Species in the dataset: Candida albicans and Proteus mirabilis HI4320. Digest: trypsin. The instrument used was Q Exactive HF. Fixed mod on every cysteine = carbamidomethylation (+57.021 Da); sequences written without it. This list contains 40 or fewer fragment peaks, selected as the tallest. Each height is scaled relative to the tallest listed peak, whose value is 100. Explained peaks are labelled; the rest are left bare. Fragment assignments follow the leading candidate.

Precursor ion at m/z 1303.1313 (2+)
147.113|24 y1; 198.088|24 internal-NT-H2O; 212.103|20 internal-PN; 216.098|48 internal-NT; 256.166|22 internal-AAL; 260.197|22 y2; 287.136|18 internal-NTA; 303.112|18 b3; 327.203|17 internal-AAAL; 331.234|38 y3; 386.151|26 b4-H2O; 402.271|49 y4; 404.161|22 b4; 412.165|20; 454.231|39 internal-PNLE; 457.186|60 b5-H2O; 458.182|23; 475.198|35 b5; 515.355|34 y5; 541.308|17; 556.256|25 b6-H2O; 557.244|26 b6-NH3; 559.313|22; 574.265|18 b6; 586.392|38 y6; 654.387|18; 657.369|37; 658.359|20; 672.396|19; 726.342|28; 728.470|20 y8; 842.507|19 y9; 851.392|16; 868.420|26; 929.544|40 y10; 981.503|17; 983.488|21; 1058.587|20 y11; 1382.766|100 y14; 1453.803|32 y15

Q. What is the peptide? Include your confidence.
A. GMNTAVGDEGGYAPNLESNAAALAAIK
Reliability: confident
Could also be: none found

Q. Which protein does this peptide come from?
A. Enolase (eno, B4EUF7, Proteus mirabilis), residues 201 to 227.